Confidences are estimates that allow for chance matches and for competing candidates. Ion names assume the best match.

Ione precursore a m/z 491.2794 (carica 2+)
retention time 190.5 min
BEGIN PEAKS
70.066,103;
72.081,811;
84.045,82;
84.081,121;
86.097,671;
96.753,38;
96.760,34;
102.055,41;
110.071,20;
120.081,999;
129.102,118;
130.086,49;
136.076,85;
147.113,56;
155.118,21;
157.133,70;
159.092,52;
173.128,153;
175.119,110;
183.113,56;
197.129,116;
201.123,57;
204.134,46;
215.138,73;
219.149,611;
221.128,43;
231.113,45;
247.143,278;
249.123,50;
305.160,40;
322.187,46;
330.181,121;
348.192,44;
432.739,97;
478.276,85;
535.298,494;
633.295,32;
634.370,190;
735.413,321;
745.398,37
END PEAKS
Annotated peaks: 175.119 is y1, 322.187 is y2, 478.276 is y4, 535.298 is y5, 634.370 is y6, 735.413 is y7, 247.143 is b2, 348.192 is b3, 305.160 is y2-NH3, 432.739 is y8-H2O++, 330.181 is b3-H2O, 219.149 is a2, 173.128 is int(TV-CO), 183.113 is int(TV-H2O), 201.123 is int(TV), 221.128 is int(FT-CO), 231.113 is int(FT-H2O), 249.123 is int(FT), 72.081 is V immonium, 120.081 is F immonium
Peptide matches:
1) VFTVGGVFR, probability 0.99
PTMs: none; Chemical formula: C47H72N12O11; Monoisotopic mass: 980.5444 Da; Matched intensity: 71%; Cleavages seen: 6 of 8; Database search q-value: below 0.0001; From protein: Aspartate--tRNA ligase, cytoplasmic (TRIADDRAFT_56497, B3RYB0); Neutral mass: 980.544 Da; Stretches of unproven order: V1-F2, G6-V7

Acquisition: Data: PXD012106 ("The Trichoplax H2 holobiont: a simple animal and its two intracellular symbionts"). Taxonomy: Trichoplax sp. H2. Experimental condition: material: whole animals. The protease used was trypsin. MS2 spectra: HCD, acquired on Q Exactive.